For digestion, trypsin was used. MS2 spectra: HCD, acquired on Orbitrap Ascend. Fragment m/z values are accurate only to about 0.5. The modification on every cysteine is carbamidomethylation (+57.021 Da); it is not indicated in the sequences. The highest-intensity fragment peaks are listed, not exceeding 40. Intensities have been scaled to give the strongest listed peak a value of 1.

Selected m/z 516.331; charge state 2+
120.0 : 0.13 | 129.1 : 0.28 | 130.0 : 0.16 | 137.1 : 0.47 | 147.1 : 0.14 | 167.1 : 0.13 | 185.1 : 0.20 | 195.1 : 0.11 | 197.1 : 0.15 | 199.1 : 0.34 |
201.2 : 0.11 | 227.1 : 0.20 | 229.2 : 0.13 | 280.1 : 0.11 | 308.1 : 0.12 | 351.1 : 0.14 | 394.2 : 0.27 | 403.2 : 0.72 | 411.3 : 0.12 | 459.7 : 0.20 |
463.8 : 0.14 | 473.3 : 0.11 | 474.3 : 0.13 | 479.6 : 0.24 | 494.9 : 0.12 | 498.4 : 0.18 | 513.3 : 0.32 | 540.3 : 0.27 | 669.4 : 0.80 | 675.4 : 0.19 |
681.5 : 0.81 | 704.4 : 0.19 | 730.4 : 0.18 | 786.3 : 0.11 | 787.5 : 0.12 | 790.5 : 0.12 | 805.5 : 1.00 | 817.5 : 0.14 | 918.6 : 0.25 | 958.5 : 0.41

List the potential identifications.
LIK(+8.01)EELIR(+10.01)
Confidence in the match: 99%
Other candidates: nothing close

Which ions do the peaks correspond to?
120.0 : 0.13 n/a | 129.1 : 0.28 n/a | 130.0 : 0.16 n/a | 137.1 : 0.47 n/a | 147.1 : 0.14 n/a | 167.1 : 0.13 y(1)-H2O | 185.1 : 0.20 y(1) | 195.1 : 0.11 n/a | 197.1 : 0.15 n/a | 199.1 : 0.34 a(2) |
201.2 : 0.11 n/a | 227.1 : 0.20 b(2) | 229.2 : 0.13 n/a | 280.1 : 0.11 y(2)-H2O | 308.1 : 0.12 n/a | 351.1 : 0.14 n/a | 394.2 : 0.27 y(3)-NH3 or y(6)-H2O++ | 403.2 : 0.72 y(6)++ | 411.3 : 0.12 y(3) | 459.7 : 0.20 n/a |
463.8 : 0.14 n/a | 473.3 : 0.11 n/a | 474.3 : 0.13 b(4)-H2O | 479.6 : 0.24 n/a | 494.9 : 0.12 n/a | 498.4 : 0.18 n/a | 513.3 : 0.32 n/a | 540.3 : 0.27 y(4) | 669.4 : 0.80 y(5) | 675.4 : 0.19 n/a |
681.5 : 0.81 n/a | 704.4 : 0.19 n/a | 730.4 : 0.18 n/a | 786.3 : 0.11 n/a | 787.5 : 0.12 y(6)-H2O | 790.5 : 0.12 n/a | 805.5 : 1.00 y(6) | 817.5 : 0.14 n/a | 918.6 : 0.25 y(7) | 958.5 : 0.41 n/a